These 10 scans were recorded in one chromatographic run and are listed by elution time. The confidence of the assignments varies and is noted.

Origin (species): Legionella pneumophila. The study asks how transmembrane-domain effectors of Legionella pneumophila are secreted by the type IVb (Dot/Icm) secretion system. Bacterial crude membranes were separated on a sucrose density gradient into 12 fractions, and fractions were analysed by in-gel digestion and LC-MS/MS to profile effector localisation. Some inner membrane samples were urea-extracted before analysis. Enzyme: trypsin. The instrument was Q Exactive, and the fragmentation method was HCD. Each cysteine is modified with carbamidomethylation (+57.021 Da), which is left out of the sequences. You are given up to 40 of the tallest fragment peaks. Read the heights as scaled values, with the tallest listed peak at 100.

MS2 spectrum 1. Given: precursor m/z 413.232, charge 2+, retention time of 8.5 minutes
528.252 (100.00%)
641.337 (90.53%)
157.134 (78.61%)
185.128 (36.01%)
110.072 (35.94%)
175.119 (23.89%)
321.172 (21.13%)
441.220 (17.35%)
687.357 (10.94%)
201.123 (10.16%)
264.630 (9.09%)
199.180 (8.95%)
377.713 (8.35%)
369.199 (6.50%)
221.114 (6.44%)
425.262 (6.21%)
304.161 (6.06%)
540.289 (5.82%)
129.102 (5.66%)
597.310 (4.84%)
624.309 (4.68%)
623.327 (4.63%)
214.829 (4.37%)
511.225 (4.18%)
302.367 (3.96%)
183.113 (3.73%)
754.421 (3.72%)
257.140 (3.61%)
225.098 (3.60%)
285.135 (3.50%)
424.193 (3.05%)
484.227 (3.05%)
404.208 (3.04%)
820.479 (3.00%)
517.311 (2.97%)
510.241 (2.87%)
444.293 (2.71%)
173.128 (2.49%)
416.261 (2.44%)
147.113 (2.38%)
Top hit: ALISHER (99%)
Chemical formula: C35H60N12O11
Cleavages seen: 6 of 6
Peptide ends: one end was not made by the enzyme
Peak assignments: 110.072 -> immonium H, 157.134 -> a2, 173.128 -> internal IS-CO, 175.119 -> y1, 183.113 -> internal IS-H2O, 185.128 -> b2, 201.123 -> internal IS, 225.098 -> internal SH, 264.630 -> y4^2+, 304.161 -> y2, 321.172 -> y5^2+, 369.199 -> y6-NH3^2+, 377.713 -> y6^2+, 424.193 -> y3-NH3, 441.220 -> y3, 510.241 -> y4-H2O, 511.225 -> y4-NH3, 528.252 -> y4, 623.327 -> y5-H2O, 624.309 -> y5-NH3, 641.337 -> y5, 754.421 -> y6

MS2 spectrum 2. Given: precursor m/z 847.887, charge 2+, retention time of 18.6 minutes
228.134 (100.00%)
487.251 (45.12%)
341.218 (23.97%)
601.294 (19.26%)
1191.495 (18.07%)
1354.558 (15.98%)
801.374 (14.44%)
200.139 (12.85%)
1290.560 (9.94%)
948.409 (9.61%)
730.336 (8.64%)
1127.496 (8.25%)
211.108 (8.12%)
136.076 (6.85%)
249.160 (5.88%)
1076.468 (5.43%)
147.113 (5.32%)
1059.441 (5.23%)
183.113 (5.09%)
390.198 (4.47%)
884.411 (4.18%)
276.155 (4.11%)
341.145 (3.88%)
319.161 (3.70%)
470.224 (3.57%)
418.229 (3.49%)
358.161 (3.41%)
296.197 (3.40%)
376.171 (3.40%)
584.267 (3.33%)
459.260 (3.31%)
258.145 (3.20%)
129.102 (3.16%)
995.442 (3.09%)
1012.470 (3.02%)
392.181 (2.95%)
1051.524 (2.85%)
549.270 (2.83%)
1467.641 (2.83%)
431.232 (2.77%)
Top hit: INIYDQM[Oxidation]AENPNEK (99%)
Chemical formula: C71H111N19O27S
Cleavages seen: 12 of 13
Protein match: Uncharacterized protein (JBJ86_15540, A0AAN5T2N2)
Peptide ends: one end was not made by the enzyme
Peak assignments: 129.102 -> y1-H2O, 136.076 -> immonium Y, 147.113 -> y1, 200.139 -> a2, 211.108 -> b2-NH3, 228.134 -> b2, 258.145 -> y2-H2O, 276.155 -> y2, 341.145 -> internal ENP, 341.218 -> b3, 390.198 -> y3, 392.181 -> y7-H2O^2+, 470.224 -> y4-NH3, 487.251 -> y4, 584.267 -> y5-NH3, 601.294 -> y5, 730.336 -> y6, 801.374 -> y7, 884.411 -> y8-CH4SO, 948.409 -> y8, 1012.470 -> y9-CH4SO, 1059.441 -> y9-NH3, 1076.468 -> y9, 1127.496 -> y10-CH4SO, 1191.495 -> y10, 1290.560 -> y11-CH4SO, 1354.558 -> y11, 1467.641 -> y12

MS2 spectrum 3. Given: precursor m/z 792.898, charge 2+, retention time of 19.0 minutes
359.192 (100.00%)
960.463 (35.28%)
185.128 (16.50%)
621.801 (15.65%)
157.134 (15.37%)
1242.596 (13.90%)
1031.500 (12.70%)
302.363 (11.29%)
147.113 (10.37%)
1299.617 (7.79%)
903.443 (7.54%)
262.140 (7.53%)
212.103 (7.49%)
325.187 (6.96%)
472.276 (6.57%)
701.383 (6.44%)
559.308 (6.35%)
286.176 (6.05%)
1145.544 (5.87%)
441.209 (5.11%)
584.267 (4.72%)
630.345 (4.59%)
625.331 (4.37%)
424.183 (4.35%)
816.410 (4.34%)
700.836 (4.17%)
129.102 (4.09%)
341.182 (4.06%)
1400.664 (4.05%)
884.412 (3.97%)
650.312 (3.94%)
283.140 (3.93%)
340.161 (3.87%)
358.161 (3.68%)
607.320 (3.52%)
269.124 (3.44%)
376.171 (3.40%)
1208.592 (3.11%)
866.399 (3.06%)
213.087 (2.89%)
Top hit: ALTGPNAGSDAASIPDK (99%)
Chemical formula: C66H109N19O26
Cleavages seen: 15 of 16
Peptide ends: one end was not made by the enzyme
Peak assignments: 129.102 -> y1-H2O, 147.113 -> y1, 157.134 -> a2, 185.128 -> b2, 212.103 -> internal PN, 213.087 -> internal PD, 262.140 -> y2, 269.124 -> internal GPN, 283.140 -> internal PNA, 286.176 -> b3, 325.187 -> b4-H2O, 340.161 -> internal GPNA, 341.182 -> y3-H2O, 359.192 -> y3, 472.276 -> y4, 559.308 -> y5, 607.320 -> b7-H2O, 621.801 -> y13^2+, 625.331 -> b7, 630.345 -> y6, 650.312 -> y14^2+, 700.836 -> y15^2+, 701.383 -> y7, 816.410 -> y8, 866.399 -> b10-H2O, 884.412 -> b10, 903.443 -> y9, 960.463 -> y10, 1031.500 -> y11, 1145.544 -> y12, 1208.592 -> b14-H2O, 1242.596 -> y13, 1299.617 -> y14, 1400.664 -> y15

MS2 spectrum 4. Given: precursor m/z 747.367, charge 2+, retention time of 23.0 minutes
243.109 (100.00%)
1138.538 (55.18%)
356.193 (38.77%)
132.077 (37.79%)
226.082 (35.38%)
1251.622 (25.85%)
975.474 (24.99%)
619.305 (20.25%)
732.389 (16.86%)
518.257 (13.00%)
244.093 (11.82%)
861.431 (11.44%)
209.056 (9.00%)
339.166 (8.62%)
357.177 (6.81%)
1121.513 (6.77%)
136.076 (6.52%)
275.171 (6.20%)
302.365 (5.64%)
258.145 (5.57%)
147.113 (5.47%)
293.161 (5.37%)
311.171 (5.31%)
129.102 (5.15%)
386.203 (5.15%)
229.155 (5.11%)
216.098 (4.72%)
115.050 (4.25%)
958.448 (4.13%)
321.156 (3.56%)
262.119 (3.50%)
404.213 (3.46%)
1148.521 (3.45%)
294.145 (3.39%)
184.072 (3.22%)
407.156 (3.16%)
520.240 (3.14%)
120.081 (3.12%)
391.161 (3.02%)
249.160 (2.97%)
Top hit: NQIYNQ[Deamidated]LTNEQK (98%)
Chemical formula: C63H100N18O24
Cleavages seen: 10 of 11
Peak assignments: 129.102 -> y1-H2O, 136.076 -> immonium Y, 147.113 -> y1, 216.098 -> internal TN, 226.082 -> b2-NH3, 243.109 -> b2, 244.093 -> internal NQ[Deamidated], 258.145 -> y2-NH3, 275.171 -> y2, 339.166 -> b3-NH3, 356.193 -> b3, 357.177 -> internal NQ[Deamidated]L, 386.203 -> y3-H2O, 404.213 -> y3, 407.156 -> internal YNQ[Deamidated], 518.257 -> y4, 520.240 -> internal IYNQ[Deamidated], 619.305 -> y5, 732.389 -> y6, 861.431 -> y7, 975.474 -> y8, 1121.513 -> y9-NH3, 1138.538 -> y9, 1251.622 -> y10

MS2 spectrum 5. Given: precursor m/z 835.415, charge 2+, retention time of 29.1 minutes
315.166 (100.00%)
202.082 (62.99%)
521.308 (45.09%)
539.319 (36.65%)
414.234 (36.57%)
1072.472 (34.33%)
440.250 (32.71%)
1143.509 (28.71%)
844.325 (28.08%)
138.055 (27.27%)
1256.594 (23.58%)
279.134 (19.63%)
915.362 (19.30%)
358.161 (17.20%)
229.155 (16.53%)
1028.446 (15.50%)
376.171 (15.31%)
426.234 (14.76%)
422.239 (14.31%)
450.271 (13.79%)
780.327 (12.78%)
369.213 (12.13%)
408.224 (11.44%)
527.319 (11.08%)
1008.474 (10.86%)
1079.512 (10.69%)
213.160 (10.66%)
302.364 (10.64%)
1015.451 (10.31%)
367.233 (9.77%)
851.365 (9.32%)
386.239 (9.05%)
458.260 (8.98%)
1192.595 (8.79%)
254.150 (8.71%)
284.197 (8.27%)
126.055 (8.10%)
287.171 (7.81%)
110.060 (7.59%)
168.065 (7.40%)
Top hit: SNLVLAGGTDAM[Oxidation]SHAPL (90%)
Chemical formula: C70H116N20O25S
Cleavages seen: 7 of 16
Peptide ends: one end was not made by the enzyme
Peak assignments: 202.082 -> b2, 213.160 -> internal LV, 229.155 -> y2, 284.197 -> internal VLA, 287.171 -> a3, 315.166 -> b3, 386.239 -> a4, 414.234 -> b4, 527.319 -> b5, 1008.474 -> y11-CH4SO, 1015.451 -> y10, 1072.472 -> y11, 1079.512 -> y12-CH4SO, 1143.509 -> y12, 1192.595 -> y13-CH4SO, 1256.594 -> y13

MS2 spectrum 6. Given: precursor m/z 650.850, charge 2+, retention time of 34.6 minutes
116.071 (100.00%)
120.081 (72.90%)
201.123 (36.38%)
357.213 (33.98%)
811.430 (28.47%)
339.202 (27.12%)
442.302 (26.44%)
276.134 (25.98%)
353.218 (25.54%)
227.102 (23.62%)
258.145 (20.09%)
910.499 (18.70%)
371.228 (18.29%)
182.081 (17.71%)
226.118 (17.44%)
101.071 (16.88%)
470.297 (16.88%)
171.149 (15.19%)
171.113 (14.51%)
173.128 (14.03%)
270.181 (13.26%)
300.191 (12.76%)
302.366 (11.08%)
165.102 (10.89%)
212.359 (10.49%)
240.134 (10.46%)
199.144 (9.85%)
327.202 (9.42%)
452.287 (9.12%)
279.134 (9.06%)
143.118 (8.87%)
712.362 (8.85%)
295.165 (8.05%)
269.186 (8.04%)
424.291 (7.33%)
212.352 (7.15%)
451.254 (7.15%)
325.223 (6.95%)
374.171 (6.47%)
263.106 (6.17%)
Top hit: VVGGIQQEVFQP (85%) / something unlisted (15%)
Chemical formula: C59H93N15O18
Cleavages seen: 4 of 11
Peptide ends: one end was not made by the enzyme
Peak assignments: 101.071 -> immonium Q, 116.071 -> y1, 120.081 -> immonium F, 171.149 -> a2, 199.144 -> b2, 226.118 -> y2-H2O, 227.102 -> y2-NH3, 327.202 -> internal VGGI, 374.171 -> y3-NH3, 811.430 -> b8, 910.499 -> b9

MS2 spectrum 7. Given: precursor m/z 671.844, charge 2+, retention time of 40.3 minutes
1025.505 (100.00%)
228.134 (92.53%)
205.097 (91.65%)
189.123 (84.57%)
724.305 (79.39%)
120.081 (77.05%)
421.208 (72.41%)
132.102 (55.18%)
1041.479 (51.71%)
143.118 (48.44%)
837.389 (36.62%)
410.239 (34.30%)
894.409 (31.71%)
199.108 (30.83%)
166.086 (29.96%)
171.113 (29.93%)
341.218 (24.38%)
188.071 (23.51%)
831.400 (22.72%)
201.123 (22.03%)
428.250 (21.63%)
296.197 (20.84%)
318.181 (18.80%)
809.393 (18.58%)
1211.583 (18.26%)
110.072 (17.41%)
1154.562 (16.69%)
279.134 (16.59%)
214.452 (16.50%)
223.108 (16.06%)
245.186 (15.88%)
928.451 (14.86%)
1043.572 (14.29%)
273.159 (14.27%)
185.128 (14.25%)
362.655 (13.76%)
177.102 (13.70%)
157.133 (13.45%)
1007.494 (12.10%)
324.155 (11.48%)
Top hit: FGLPPHYNDLGL (99%)
Chemical formula: C64H91N15O17
Cleavages seen: 7 of 11
Peptide ends: one end was not made by the enzyme
Peak assignments: 110.072 -> immonium H, 120.081 -> immonium F, 132.102 -> y1, 171.113 -> y2-H2O, 177.102 -> a2, 189.123 -> y2, 205.097 -> b2, 318.181 -> b3, 724.305 -> internal PPHYND, 831.400 -> y7, 928.451 -> y8, 1007.494 -> y9-H2O, 1025.505 -> y9, 1041.479 -> b9, 1154.562 -> b10, 1211.583 -> b11

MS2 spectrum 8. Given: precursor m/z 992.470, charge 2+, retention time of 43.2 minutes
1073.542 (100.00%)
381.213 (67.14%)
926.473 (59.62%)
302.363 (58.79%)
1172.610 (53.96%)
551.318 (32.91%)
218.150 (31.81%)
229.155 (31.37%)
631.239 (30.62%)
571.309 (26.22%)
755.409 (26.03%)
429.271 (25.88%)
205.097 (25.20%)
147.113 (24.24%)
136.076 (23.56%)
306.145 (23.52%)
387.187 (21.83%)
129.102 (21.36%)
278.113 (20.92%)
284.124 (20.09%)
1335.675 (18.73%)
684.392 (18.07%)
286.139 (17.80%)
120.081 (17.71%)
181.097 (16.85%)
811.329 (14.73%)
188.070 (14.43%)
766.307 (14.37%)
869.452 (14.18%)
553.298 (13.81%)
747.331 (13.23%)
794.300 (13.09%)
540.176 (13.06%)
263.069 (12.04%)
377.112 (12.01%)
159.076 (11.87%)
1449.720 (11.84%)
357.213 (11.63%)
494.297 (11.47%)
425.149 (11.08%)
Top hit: TGLDM[Oxidation]NYVFGNGFGIYAK via the M+1 peak (99%)
Chemical formula: C91H131N21O27S
Cleavages seen: 14 of 17
Peak assignments: 120.081 -> immonium F, 129.102 -> y1-H2O, 136.076 -> immonium Y, 147.113 -> y1, 159.076 -> b2, 205.097 -> internal FG, 218.150 -> y2, 263.069 -> internal DM[Oxidation], 278.113 -> internal NY, 286.139 -> internal GLD, 377.112 -> internal DM[Oxidation]N, 381.213 -> y3, 387.187 -> b4, 425.149 -> internal M[Oxidation]NY, 494.297 -> y4, 540.176 -> internal DM[Oxidation]NY, 551.318 -> y5, 631.239 -> b6-NH3, 747.331 -> b7-CH4SO, 755.409 -> y7, 794.300 -> b7-NH3, 811.329 -> b7, 869.452 -> y8, 926.473 -> y9, 1073.542 -> y10, 1172.610 -> y11, 1335.675 -> y12, 1449.720 -> y13

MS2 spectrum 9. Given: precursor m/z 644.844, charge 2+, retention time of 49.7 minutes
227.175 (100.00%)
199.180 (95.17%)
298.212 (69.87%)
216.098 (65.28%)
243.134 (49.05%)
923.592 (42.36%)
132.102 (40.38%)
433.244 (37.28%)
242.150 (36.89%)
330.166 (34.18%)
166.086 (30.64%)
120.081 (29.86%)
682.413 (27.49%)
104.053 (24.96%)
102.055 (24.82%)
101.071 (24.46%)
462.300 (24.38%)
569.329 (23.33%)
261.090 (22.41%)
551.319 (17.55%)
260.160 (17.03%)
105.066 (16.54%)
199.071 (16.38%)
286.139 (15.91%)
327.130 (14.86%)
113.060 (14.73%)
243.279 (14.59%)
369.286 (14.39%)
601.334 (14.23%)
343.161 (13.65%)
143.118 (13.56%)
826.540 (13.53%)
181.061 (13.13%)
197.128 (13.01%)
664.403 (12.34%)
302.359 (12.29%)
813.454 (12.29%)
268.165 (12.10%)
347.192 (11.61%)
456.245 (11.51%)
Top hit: LLAVGDLMESQL (99%)
Chemical formula: C56H97N13O19S
Cleavages seen: 8 of 11
Protein match: NADH-quinone oxidoreductase subunit I (nuoI, Q5ZRU6)
Peptide ends: one end was not made by the enzyme
Peak assignments: 101.071 -> immonium Q, 102.055 -> immonium E, 104.053 -> immonium M, 132.102 -> y1, 199.180 -> a2, 216.098 -> internal SQ, 227.175 -> b2, 242.150 -> y2-H2O, 243.134 -> y2-NH3, 260.160 -> y2, 261.090 -> internal ME, 286.139 -> internal GDL, 298.212 -> b3, 330.166 -> y3-NH3, 343.161 -> internal AVGD, 347.192 -> y3, 551.319 -> b6-H2O, 569.329 -> b6, 664.403 -> b7-H2O, 682.413 -> b7, 813.454 -> b8

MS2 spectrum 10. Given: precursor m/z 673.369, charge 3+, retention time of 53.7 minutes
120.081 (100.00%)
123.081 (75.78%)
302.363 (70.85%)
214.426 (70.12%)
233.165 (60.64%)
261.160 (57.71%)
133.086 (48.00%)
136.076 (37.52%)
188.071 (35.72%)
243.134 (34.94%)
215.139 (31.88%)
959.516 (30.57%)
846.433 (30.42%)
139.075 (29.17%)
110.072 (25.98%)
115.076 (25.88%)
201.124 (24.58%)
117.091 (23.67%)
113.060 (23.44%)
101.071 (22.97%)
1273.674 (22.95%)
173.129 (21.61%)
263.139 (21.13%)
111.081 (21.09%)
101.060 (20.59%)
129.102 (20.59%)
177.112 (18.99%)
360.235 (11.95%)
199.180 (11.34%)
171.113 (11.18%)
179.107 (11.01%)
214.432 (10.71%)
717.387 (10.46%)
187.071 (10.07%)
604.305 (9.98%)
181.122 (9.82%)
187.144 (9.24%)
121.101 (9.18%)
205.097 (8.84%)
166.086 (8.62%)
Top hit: LFLEIQGSGIIELEDGKR via the M+1 peak (80%) / LFLEIQ[Deamidated]GSGIIELEDGKR (10%)
Peak assignments (best match): 101.071 -> immonium Q, 120.081 -> immonium F, 233.165 -> a2, 261.160 -> b2, 360.235 -> y3, 604.305 -> y5, 717.387 -> y6, 846.433 -> y7, 959.516 -> y8, 1273.674 -> y12